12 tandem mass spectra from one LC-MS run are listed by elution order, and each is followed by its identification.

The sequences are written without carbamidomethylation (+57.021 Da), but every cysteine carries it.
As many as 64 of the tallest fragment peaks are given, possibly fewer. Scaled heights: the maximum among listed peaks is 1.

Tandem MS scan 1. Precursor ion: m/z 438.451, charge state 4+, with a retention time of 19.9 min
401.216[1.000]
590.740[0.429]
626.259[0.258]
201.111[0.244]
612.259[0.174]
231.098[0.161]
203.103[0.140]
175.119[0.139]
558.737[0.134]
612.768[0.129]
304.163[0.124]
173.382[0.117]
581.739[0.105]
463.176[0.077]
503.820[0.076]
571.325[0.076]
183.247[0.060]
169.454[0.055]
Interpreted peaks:
| m/z | ion |
|---|---|
| 175.119 | y1 +R |
| 304.163 | y2 +E |
| 401.216 | y3 +P |
| 201.111 | y3^2 |
| 571.325 | y5 +AV |
| 231.098 | b2 +TE |
| 590.740 | b11^2 |
| 626.259 | b12^2 +A |
| 581.739 | b11-18^2 |
| 203.103 | a2 |
Proposed sequence: TEEDGM(+15.99)HHLGGAVPER
How sure: 90%
Mods: oxidation on M6
Monoisotopic mass: 1749.7740 Da
Intensity explained: 76%
Observed mass: 1749.775 Da

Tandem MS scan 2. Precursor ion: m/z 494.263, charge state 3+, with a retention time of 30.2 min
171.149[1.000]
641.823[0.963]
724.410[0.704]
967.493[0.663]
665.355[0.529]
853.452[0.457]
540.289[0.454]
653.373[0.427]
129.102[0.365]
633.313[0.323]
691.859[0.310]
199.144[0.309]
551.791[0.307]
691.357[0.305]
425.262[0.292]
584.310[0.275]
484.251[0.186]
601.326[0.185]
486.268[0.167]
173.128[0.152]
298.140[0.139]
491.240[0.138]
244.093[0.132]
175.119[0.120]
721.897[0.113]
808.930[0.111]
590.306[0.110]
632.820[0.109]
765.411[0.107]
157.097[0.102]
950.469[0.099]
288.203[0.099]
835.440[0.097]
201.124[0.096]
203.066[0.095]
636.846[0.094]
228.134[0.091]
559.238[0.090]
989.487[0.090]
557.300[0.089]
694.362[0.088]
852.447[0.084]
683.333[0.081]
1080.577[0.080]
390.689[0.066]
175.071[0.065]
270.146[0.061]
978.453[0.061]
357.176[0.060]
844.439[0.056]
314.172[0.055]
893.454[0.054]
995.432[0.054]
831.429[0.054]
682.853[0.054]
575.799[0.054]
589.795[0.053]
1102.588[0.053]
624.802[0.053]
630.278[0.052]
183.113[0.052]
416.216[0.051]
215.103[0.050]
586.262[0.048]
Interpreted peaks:
| m/z | ion |
|---|---|
| 175.119 | y1 +R |
| 288.203 | y2 +I |
| 425.262 | y3 +H |
| 540.289 | y4 +D |
| 653.373 | y5 +I |
| 724.410 | y6 +A |
| 853.452 | y7 +E |
| 967.493 | y8 +N |
| 484.251 | y8^2 |
| 1080.577 | y9 +L |
| 584.310 | y10^2 +S |
| 641.823 | y11^2 +D |
| 691.357 | y12^2 +V |
| 199.144 | b2 +VV |
| 314.172 | b3 +D |
| 835.440 | y7-18 |
| 950.469 | y8-17 |
| 575.799 | y10-17^2 |
| 632.820 | y11-18^2 |
| 633.313 | y11-17^2 |
| 171.149 | a2 |
| 173.128 | internal SL-28 |
| 175.071 | internal DS-28 |
| 183.113 | internal SL-18 |
| 201.124 | internal SL |
| 203.066 | internal DS |
| 215.103 | internal VD |
| 228.134 | internal LN |
| 244.093 | internal NE |
| 357.176 | internal LNE |
| 691.859 | y12^2 M+1 |
Proposed sequence: VVDSLNEAIDHIR
How sure: 99%
Mods: none
Monoisotopic mass: 1479.7682 Da
Intensity explained: 68%
Observed mass: 1479.767 Da

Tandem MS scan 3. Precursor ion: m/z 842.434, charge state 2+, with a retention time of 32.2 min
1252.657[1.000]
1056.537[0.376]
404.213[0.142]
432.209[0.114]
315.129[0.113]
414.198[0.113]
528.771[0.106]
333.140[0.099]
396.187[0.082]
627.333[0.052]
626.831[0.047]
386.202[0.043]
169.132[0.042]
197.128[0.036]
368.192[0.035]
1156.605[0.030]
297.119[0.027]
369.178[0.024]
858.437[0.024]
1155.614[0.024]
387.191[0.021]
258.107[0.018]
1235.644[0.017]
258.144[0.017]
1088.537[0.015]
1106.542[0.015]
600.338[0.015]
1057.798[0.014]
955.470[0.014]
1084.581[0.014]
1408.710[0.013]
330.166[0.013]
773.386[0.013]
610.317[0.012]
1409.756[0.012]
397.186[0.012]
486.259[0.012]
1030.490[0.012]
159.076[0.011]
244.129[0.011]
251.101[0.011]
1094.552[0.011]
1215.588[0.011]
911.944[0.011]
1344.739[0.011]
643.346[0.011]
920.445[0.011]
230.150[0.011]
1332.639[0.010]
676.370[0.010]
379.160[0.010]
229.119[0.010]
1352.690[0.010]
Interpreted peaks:
| m/z | ion |
|---|---|
| 643.346 | y5 |
| 858.437 | y7 +SQ |
| 1056.537 | y9 +PT |
| 528.771 | y9^2 |
| 1155.614 | y10 +V |
| 1252.657 | y11 +P |
| 626.831 | y11^2 |
| 676.370 | y12^2 +V |
| 333.140 | b4 |
| 432.209 | b5 +V |
| 258.107 | b3-18 |
| 315.129 | b4-18 |
| 414.198 | b5-18 |
| 610.317 | b7-18 |
| 404.213 | a5 |
| 159.076 | internal TG |
| 169.132 | internal VP-28 |
| 197.128 | internal VP |
| 258.144 | internal TGV |
| 379.160 | internal SQY |
| 627.333 | y11^2 M+1 |
Proposed sequence: SSTGVPVPTSQYFSVK
How sure: 90%
Mods: none
Monoisotopic mass: 1682.8516 Da
Intensity explained: 81%
Observed mass: 1682.853 Da

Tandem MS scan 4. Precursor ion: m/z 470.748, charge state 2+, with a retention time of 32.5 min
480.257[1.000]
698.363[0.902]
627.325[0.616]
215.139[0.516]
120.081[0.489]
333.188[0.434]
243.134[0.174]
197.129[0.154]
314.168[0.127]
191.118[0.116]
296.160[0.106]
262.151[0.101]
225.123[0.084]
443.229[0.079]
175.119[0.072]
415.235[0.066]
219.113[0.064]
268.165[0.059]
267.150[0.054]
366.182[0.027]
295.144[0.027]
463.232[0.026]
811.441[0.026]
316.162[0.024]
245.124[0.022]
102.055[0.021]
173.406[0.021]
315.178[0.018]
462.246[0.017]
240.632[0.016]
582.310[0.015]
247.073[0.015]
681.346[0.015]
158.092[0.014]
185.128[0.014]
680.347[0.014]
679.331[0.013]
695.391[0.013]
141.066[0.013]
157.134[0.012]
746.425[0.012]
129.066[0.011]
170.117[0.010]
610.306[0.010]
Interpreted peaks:
| m/z | ion |
|---|---|
| 175.119 | y1 +R |
| 262.151 | y2 +S |
| 333.188 | y3 +A |
| 480.257 | y4 +F |
| 240.632 | y4^2 |
| 627.325 | y5 +F |
| 698.363 | y6 +A |
| 811.441 | y7 +L |
| 243.134 | b2 +EL |
| 314.168 | b3 +A |
| 158.092 | y1-17 |
| 245.124 | y2-17 |
| 315.178 | y3-18 |
| 316.162 | y3-17 |
| 462.246 | y4-18 |
| 463.232 | y4-17 |
| 680.347 | y6-18 |
| 225.123 | b2-18 |
| 296.160 | b3-18 |
| 443.229 | b4-18 |
| 102.055 | a1 |
| 215.139 | a2 |
| 157.134 | internal LA-28 |
| 185.128 | internal LA |
| 191.118 | internal AF-28 |
| 219.113 | internal AF |
| 267.150 | internal FF-28 |
| 295.144 | internal FF |
| 366.182 | internal AFF |
| 120.081 | immonium F |
Proposed sequence: ELAFFASR
How sure: 99%
Mods: none
Monoisotopic mass: 939.4814 Da
Intensity explained: 92%
Observed mass: 939.481 Da

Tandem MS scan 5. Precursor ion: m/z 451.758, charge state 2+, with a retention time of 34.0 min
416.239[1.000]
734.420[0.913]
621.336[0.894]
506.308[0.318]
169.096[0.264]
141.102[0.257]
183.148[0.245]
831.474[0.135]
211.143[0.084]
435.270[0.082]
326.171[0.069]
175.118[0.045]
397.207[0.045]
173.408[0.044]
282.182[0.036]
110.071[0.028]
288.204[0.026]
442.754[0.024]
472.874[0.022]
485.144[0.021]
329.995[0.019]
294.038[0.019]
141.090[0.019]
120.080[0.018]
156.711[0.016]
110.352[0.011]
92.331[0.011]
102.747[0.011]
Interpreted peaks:
| m/z | ion |
|---|---|
| 175.118 | y1 +R |
| 288.204 | y2 +L |
| 435.270 | y3 +F |
| 506.308 | y4 +A |
| 621.336 | y5 +D |
| 734.420 | y6 +L |
| 831.474 | y7 +P |
| 416.239 | y7^2 |
| 169.096 | b2 +AP |
| 282.182 | b3 +L |
| 397.207 | b4 +D |
| 141.102 | a2 |
| 442.754 | precursor-18^2 |
| 183.148 | internal PL-28 |
| 211.143 | internal PL |
| 326.171 | internal PLD |
| 120.080 | immonium F |
Proposed sequence: APLDAFLR
How sure: 99%
Mods: none
Monoisotopic mass: 901.5022 Da
Intensity explained: 95%
Observed mass: 901.501 Da

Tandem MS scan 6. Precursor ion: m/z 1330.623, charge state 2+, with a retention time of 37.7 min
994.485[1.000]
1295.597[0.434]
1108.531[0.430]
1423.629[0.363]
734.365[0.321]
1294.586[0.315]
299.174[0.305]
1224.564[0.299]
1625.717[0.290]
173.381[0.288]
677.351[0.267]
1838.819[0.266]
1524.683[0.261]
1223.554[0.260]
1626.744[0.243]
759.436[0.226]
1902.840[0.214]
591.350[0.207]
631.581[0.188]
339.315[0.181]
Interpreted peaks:
| m/z | ion |
|---|---|
| 677.351 | y7 |
| 734.365 | y8 +G |
| 994.485 | y10 +PY |
| 1108.531 | y11 +N |
| 1223.554 | y12 +D |
| 1294.586 | y13 +A |
| 1423.629 | y14 +E |
| 1524.683 | y15 +T |
| 1625.717 | y16 +T |
| 299.174 | b3 +IGQ |
| 759.436 | b7 |
| 1224.564 | y12 M+1 |
| 1295.597 | y13 M+1 |
Proposed sequence: IGQISFLEM(+15.99)TTEADNPYGSDGLASK
How sure: 90%
Mods: oxidation on M9
Monoisotopic mass: 2659.2323 Da
Intensity explained: 75%
Observed mass: 2659.231 Da

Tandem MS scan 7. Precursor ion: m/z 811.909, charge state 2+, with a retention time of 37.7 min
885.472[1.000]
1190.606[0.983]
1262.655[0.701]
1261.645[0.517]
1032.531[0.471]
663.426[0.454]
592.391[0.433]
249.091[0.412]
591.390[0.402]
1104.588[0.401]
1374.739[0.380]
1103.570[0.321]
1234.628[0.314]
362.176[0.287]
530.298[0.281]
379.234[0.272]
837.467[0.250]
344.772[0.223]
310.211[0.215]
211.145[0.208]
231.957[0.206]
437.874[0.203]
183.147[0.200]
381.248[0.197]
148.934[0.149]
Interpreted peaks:
| m/z | ion |
|---|---|
| 885.472 | y7 |
| 1032.531 | y8 +F |
| 1103.570 | y9 +A |
| 1190.606 | y10 +S |
| 1261.645 | y11 +A |
| 1374.739 | y12 +L |
| 249.091 | b2 +M(+15.99)T |
| 362.176 | b3 +L |
| 211.145 | internal PL |
| 1262.655 | y11 M+1 |
Proposed sequence: M(+15.99)TLASAFPLEEELR
How sure: 90%
Mods: oxidation on M1
Monoisotopic mass: 1621.8022 Da
Intensity explained: 56%
Observed mass: 1621.803 Da

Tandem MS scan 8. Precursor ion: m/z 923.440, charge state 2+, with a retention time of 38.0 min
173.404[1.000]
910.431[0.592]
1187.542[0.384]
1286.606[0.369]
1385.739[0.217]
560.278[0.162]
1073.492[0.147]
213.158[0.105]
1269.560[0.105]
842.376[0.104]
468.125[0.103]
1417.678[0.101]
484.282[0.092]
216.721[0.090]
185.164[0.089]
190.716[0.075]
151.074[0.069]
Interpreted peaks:
| m/z | ion |
|---|---|
| 910.431 | y7 |
| 1073.492 | y8 +Y |
| 1187.542 | y9 +N |
| 1286.606 | y10 +V |
| 213.158 | b2 +VL |
| 560.278 | b5 +DTM |
| 1269.560 | y10-17 |
| 185.164 | a2 |
Proposed sequence: VLDTMVNYPEFNEFK
How sure: 90%
Mods: none
Monoisotopic mass: 1844.8655 Da
Intensity explained: 51%
Observed mass: 1844.865 Da

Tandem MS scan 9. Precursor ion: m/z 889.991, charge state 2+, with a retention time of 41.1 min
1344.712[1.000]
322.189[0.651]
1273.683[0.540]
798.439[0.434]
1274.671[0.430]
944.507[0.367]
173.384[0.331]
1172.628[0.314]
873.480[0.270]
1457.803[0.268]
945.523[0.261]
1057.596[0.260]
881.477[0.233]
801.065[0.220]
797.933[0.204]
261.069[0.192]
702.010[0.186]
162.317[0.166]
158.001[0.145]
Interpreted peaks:
| m/z | ion |
|---|---|
| 873.480 | y9 |
| 944.507 | y10 +A |
| 1057.596 | y11 +I |
| 1172.628 | y12 +D |
| 1273.683 | y13 +T |
| 1344.712 | y14 +A |
| 1457.803 | y15 +L |
| 797.933 | y16^2 +H |
| 322.189 | b3 +LAH |
| 881.477 | precursor-17^2 |
Proposed sequence: LAHLATDIATLAEGLGGR
How sure: 90%
Mods: none
Monoisotopic mass: 1777.9686 Da
Intensity explained: 63%
Observed mass: 1777.967 Da

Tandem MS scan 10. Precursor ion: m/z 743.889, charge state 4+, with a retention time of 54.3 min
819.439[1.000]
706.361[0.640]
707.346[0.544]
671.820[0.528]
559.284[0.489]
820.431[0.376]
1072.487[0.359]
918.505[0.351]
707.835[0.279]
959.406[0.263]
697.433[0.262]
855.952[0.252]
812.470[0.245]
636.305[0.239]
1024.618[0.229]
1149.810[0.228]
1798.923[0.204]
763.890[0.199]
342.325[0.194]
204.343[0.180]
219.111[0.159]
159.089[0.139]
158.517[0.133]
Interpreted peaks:
| m/z | ion |
|---|---|
| 559.284 | y5 |
| 706.361 | y6 +F |
| 819.439 | y7 +I |
| 918.505 | y8 +V |
| 959.406 | b9 |
| 1072.487 | b10 +I |
| 636.305 | b12^2 +AQ |
| 671.820 | b13^2 +A |
| 707.346 | b14^2 +A |
| 763.890 | b15^2 +L |
| 820.431 | b16^2 +L |
| 855.952 | b17^2 +A |
Proposed sequence: DGTDRDAVEIAQAALLAGSSLVIFPEGTR
How sure: 90%
Mods: none
Monoisotopic mass: 2971.5251 Da
Intensity explained: 70%
Observed mass: 2971.527 Da

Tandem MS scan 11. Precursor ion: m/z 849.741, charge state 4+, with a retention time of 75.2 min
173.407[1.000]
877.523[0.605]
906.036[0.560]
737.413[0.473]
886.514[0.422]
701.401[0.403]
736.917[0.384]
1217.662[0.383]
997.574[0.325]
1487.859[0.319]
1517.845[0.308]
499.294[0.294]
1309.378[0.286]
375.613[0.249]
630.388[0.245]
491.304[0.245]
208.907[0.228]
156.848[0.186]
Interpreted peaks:
| m/z | ion |
|---|---|
| 630.388 | y6 |
| 886.514 | y9 +GQA |
| 877.523 | y18^2 |
| 906.036 | y19^2 +G |
| 499.294 | b5 |
| 997.574 | b11 |
| 1217.662 | b13 +YG |
| 701.401 | b15^2 +LA |
| 736.917 | b16^2 +A |
| 737.413 | b16^2 M+1 |
Proposed sequence: KGLAELGSGLAYGLAALGPGIGIGIIFGQAISAIAR
How sure: 90%
Mods: none
Monoisotopic mass: 3394.9340 Da
Intensity explained: 59%
Observed mass: 3394.935 Da

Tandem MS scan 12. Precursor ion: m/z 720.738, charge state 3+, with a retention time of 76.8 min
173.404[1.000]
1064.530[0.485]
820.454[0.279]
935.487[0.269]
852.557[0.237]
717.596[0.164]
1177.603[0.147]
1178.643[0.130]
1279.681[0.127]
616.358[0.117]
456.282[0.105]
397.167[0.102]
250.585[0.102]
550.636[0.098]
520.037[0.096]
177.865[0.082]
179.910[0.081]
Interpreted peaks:
| m/z | ion |
|---|---|
| 616.358 | y5 |
| 820.454 | y7 +GF |
| 935.487 | y8 +D |
| 1064.530 | y9 +E |
| 1177.603 | y10 +I |
| 456.282 | b5 |
| 852.557 | b9 |
Proposed sequence: LGLTAIVLAMIEDGFLQDLK
How sure: 90%
Mods: none
Monoisotopic mass: 2159.1912 Da
Intensity explained: 45%
Observed mass: 2159.192 Da

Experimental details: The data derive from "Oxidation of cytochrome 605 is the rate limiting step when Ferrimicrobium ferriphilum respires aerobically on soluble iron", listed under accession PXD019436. This sample is of Ferrimicrobium acidiphilum DSM 19497 origin. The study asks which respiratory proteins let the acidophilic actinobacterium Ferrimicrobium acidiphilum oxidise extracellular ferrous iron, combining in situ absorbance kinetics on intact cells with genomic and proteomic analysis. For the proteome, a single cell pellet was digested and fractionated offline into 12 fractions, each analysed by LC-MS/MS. The sample: strain: DSM 19497; material: cells. Digestion enzyme: trypsin. The fragmentation method was HCD, and the measurements were made on Orbitrap Fusion.